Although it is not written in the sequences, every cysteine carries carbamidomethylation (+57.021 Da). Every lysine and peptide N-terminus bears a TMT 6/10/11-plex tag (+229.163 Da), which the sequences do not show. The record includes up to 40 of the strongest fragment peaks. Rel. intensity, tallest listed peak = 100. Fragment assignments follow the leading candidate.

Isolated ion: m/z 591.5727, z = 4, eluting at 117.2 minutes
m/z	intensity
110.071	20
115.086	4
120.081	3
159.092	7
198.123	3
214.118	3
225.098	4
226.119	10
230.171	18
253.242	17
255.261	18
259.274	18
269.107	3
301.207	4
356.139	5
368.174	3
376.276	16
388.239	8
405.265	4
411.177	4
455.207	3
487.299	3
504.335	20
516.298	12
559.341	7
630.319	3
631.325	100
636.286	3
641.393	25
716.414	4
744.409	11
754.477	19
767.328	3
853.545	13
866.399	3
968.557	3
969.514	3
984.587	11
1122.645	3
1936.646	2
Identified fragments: 376.28: y1; 504.34: y2; 641.39: y3; 754.48: y4; 853.55: y5; 984.59: y6; 301.21: b1; 388.24: b2; 516.30: b3; 631.33: b4; 744.41: b5; 969.51: b7; 716.41: a5; 198.12: int(PQ-CO); 225.10: int(SH); 226.12: int(PQ); 269.11: int(HM); 356.14: int(SHM); 368.17: int(HMV); 411.18: int(WSH); 455.21: int(SHMV); 636.29: int(PQWSH); 767.33: int(PQWSHM); 110.07: imm(H); 159.09: imm(W); 230.17: tag ion
Likeliest peptide: ASQDIPQWSHMVLHQK (prob. 99%)
Mods: only the fixed ones
Chemical formula: C100[13C]8H169N27[15N]2O28S
Theoretical neutral mass: 2362.2622 Da
Intensity explained: 78%
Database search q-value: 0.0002
Source protein: Dynein heavy chain, axonemal (MGAL_10B085544, A0A8B6FT09)
Protein positions: 1069-1084
Protein's organism: Mytilus galloprovincialis
Precursor neutral mass: 2362.262 Da
Stretches of unproven order: P6-Q7, W8-H10

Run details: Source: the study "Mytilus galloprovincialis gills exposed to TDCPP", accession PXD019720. Origin (species): Mytilus galloprovincialis. Recorded for this sample: run type: fraction series; material: gills; mixed conditions: control, solvent control (acetone) and TDCPP 10 µg/L at 7 and 28 days; extract: high pH reversed-phase peptide fraction; fraction: fraction 7. Protease used: trypsin. MS instrument: LTQ Orbitrap Elite.